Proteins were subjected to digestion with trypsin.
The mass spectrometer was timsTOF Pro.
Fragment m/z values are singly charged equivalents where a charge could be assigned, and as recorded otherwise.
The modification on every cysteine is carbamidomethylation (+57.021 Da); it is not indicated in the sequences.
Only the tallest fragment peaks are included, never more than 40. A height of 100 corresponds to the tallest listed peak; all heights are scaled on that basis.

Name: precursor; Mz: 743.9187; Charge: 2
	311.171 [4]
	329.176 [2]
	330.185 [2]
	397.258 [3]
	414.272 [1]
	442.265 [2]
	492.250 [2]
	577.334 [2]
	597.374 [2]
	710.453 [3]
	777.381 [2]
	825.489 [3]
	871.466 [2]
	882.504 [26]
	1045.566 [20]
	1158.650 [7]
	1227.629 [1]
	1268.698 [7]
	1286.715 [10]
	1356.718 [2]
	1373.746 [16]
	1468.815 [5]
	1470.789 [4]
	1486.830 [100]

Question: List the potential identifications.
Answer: ISQLYGDLK[Lactyl]HLK [highly likely]

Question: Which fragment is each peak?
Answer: 311.17: b3-H2O+, 329.18: b3+, 397.26: y3+, 414.27: a4+, 442.27: b4+, 597.37: y4+, 710.45: y5+, 777.38: b7+, 825.49: y6+, 882.50: y7+, 1045.57: y8+, 1158.65: y9+, 1227.63: b10+, 1268.70: y10-H2O+, 1286.72: y10+, 1356.72: y11-NH3+, 1373.75: y11+, 1486.83: prec+

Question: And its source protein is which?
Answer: Succinate dehydrogenase [ubiquinone] flavoprotein subunit, mitochondrial (Sdha, Q8K2B3), residues 539 to 550.